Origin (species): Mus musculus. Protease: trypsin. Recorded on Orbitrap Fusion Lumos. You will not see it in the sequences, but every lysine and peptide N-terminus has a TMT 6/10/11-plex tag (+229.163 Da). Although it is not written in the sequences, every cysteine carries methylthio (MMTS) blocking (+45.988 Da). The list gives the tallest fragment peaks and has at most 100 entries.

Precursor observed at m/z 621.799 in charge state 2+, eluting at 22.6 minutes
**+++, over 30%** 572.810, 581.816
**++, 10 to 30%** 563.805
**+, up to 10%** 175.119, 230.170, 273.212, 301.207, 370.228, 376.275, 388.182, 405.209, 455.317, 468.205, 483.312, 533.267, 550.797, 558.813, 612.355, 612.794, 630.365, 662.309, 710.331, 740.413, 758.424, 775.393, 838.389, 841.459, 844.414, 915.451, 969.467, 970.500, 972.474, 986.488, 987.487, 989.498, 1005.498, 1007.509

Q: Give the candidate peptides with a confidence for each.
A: AS[Phospho]LEQTER
Conf.: 99%

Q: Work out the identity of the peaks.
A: {"175.119": "y1 +R", "405.209": "y3 +TE", "533.267": "y4 +Q", "662.309": "y5 +E", "775.393": "y6 +L", "301.207": "b1 +A", "468.205": "b2 +S[Phospho]", "710.331": "b4 +LE", "838.389": "b5 +Q", "388.182": "y3-NH3", "844.414": "y7-H3PO4", "370.228": "b2-H3PO4", "483.312": "b3-H3PO4", "612.355": "b4-H3PO4", "740.413": "b5-H3PO4", "841.459": "b6-H3PO4", "970.500": "b7-H3PO4", "273.212": "a1", "572.810": "p-H3PO4^2", "612.794": "p-H2O^2", "230.170": "whole tag"}

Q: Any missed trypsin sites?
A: None present.

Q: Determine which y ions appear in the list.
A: y1, y3, y4, y5 and y6.

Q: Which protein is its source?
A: Myosin-4 (Myh4, Q5SX39), residues 1694 to 1701.